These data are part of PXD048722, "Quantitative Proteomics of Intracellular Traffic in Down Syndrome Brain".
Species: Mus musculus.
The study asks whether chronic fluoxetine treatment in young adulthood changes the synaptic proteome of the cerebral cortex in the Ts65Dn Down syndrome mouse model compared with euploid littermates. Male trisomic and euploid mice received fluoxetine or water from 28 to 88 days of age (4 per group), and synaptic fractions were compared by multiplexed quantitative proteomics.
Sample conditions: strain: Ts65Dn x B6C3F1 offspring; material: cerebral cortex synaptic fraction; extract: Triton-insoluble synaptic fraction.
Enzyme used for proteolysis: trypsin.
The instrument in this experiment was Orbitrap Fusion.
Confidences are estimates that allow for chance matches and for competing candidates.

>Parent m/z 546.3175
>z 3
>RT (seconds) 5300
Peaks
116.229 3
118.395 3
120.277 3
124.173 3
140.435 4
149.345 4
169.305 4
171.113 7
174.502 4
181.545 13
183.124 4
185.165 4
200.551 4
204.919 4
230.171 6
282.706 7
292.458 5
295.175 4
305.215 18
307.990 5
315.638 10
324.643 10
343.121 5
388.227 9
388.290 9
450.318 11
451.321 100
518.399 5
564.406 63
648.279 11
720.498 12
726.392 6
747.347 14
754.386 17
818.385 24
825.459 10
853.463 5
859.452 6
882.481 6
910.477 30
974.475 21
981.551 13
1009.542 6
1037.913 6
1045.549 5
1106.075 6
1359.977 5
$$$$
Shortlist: {"DM[Oxidation]RQTVAVGVIK[TMTpro]": 0.99}
PTMs: oxidation on M2 and a TMTpro tag on K12
Calculated monoisotopic mass: 1635.9303 Da
Error: +0.2 ppm
Intensity explained: 66%
Backbone bonds with an ion: 7 of 11
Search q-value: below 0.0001
Order not shown by the fragments: D1-T5
Identified fragments: 171.113 [VA internal]; 282.706 [y2 2+]; 305.215 [intact tag]; 315.638 [b5-H2O 2+]; 324.643 [b5 2+]; 451.321 [y1]; 564.406 [y2]; 648.279 [b5]; 720.498 [y4]; 747.347 [b6]; 754.386 [b7-CH4SO]; 818.385 [b7]; 910.477 [b9-CH4SO]; 974.475 [b9]; 1009.542 [b10-CH4SO]